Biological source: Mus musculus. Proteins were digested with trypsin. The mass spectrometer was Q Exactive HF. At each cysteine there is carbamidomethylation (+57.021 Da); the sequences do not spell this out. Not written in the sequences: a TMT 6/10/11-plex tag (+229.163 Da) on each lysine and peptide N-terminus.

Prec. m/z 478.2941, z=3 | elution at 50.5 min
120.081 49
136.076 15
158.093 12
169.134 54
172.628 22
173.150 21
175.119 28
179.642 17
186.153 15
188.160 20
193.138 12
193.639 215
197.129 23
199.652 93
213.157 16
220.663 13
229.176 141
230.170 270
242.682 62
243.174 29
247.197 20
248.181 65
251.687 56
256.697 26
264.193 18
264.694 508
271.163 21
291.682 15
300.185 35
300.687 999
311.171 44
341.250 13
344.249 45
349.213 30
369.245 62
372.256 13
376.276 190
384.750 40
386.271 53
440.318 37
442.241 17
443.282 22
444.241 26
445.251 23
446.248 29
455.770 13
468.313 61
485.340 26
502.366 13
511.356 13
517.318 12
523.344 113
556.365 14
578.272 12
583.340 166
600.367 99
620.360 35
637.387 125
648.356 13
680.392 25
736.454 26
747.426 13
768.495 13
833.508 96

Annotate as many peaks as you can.
300.687  b3^2
230.170  tag ion
193.639  b1^2
376.276  y1
583.340  b3-17
637.387  y3
523.344  y2
600.367  b3
833.508  y5
468.313  b2-17
169.134  internal PV-28
386.271  b1
120.081  imm(F)
311.171  internal PVN
620.360  y3-17
349.213  b4^2
243.174  b2^2
485.340  b2
736.454  y4
680.392  b4-17
197.129  internal PV
291.682  b3-18^2
455.770  b6^2

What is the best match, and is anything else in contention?
1. RVDPVNFK: confident

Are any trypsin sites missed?
1: after R1.

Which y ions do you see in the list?
y1, y2, y3, y4 and y5.